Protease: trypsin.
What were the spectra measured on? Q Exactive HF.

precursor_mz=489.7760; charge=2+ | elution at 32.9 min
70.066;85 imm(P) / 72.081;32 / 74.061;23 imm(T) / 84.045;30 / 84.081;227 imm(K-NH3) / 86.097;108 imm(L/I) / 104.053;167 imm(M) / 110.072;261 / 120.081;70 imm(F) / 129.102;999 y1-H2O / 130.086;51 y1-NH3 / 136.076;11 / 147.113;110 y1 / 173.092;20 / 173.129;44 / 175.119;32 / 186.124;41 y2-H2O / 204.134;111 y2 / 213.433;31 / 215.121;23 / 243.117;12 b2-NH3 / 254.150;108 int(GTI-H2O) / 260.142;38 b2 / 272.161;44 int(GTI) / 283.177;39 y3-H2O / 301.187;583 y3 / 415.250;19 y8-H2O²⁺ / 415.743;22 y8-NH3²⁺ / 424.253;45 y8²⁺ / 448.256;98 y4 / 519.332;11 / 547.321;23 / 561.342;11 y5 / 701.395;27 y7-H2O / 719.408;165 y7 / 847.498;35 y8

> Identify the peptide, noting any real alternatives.
- MKGTIFPGK: 99%

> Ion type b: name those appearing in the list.
b2.

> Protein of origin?
C-type lectin domain-containing protein (DPMN_099163, A0A9D4LFZ7), residues 89 to 97; the same sequence is also encoded elsewhere (other genes: 7).